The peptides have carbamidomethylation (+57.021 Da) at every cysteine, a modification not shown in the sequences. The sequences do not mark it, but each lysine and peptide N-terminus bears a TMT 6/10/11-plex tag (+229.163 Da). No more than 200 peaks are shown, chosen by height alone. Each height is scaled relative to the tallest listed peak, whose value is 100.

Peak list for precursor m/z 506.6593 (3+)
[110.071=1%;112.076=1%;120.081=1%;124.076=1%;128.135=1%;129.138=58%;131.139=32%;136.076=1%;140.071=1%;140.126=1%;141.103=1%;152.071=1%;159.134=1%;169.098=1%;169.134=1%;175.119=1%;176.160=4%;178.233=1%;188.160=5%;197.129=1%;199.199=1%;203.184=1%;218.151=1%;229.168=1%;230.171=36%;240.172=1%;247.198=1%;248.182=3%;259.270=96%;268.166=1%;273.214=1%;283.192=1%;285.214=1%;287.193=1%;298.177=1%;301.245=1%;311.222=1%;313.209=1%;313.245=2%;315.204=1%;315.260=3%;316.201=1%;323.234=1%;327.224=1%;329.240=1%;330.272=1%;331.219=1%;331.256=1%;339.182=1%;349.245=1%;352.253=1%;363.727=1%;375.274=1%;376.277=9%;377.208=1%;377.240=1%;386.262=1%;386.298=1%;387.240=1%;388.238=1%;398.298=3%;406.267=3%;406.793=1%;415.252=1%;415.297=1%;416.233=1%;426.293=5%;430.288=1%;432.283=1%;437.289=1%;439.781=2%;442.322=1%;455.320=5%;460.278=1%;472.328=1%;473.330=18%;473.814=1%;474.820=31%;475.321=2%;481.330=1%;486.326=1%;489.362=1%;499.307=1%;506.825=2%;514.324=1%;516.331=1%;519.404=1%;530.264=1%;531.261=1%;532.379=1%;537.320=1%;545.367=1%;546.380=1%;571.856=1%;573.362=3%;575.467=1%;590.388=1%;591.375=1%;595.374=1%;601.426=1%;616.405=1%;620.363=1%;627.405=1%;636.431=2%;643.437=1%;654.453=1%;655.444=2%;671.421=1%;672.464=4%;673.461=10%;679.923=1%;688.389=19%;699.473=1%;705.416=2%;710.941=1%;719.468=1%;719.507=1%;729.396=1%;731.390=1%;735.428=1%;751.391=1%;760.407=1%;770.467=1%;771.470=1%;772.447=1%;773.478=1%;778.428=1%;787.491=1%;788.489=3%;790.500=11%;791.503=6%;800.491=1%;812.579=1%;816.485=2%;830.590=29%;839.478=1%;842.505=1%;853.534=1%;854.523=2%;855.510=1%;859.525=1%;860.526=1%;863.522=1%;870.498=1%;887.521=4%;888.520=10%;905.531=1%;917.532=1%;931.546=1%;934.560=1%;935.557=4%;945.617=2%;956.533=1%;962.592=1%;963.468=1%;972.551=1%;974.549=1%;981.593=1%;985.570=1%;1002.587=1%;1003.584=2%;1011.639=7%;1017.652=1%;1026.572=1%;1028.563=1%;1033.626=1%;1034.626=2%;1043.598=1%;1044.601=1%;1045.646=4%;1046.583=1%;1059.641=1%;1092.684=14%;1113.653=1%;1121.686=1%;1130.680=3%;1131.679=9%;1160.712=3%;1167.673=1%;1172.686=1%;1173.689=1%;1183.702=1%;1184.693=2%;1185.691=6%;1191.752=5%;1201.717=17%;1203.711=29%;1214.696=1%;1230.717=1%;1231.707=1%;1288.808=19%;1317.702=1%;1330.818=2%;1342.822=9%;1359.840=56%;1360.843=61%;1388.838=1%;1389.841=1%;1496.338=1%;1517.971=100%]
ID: PVFDKPK
Est. probability: 99%
Modified residues: only the fixed ones; Formula: C64[13C]12H123N12[15N]3O16; Calculated monoisotopic mass: 1516.9586 Da; Matched intensity: 41%; Cleavages seen: 6 of 6; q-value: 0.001; Protein match: Uncharacterized oxidoreductase YhxC (yhxC, P40397); Location: 28-34; Precursor neutral mass: 1516.956 Da; Order not fixed by the main ion series: none
Identified fragments: {"120.08": "immonium F", "128.14": "reporter", "129.14": "reporter", "131.14": "reporter", "230.17": "whole tag", "327.22": "b1", "376.28": "y1", "398.30": "a2", "426.29": "b2", "455.32": "y2-H2O", "473.33": "y2", "514.32": "b5-H2O++", "545.37": "a3", "571.86": "b6++", "573.36": "b3", "688.39": "b4", "812.58": "y3-H2O", "830.59": "y3", "945.62": "y4", "1017.65": "a5", "1045.65": "b5", "1092.68": "y5", "1191.75": "y6", "1517.97": "precursor"}

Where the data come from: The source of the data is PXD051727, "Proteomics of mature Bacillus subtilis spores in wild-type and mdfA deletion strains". organism=Bacillus subtilis PY79. The study asks how metabolic differentiation during sporulation, which depends on the mdfA (yjbA) gene, affects the proteome of mature Bacillus subtilis spores. Wild-type and mdfA deletion spores were labelled with two TMT10plex tags (129C and 130N), combined, and split into eight high-pH reversed-phase fractions. Protein cleavage by trypsin. Recorded on Orbitrap Fusion.